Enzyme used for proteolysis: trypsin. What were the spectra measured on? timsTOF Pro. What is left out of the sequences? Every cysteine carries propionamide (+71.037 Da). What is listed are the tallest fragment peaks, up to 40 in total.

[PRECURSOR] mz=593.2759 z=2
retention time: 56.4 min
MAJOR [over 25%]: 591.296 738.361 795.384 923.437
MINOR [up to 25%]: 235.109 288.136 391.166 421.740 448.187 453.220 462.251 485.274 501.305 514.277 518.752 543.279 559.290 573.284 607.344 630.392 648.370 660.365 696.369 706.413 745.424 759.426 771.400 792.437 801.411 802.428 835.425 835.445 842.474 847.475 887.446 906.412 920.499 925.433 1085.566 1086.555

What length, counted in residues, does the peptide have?
It has 9 residues.

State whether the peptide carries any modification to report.
No modification to report.

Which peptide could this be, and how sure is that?
DFQGFECIR 99%

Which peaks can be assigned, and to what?
235.109 [a(2)], 391.166 [b(3)], 448.187 [b(4)], 453.220 [y(7)-H2O²⁺], 462.251 [y(3)], 573.284 [y(4)-H2O], 591.296 [y(4)], 738.361 [y(5)], 795.384 [y(6)], 906.412 [y(7)-NH3], 923.437 [y(7)]

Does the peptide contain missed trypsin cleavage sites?
Count: 0.

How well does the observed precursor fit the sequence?
Error +7.4 ppm vs. calculated m/z 593.2715.

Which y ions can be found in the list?
y3, y4, y5, y6 and y7.

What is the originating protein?
Platelet-activating factor acetylhydrolase IB subunit beta (PAFAH1B1, P43034), residues 178 to 186.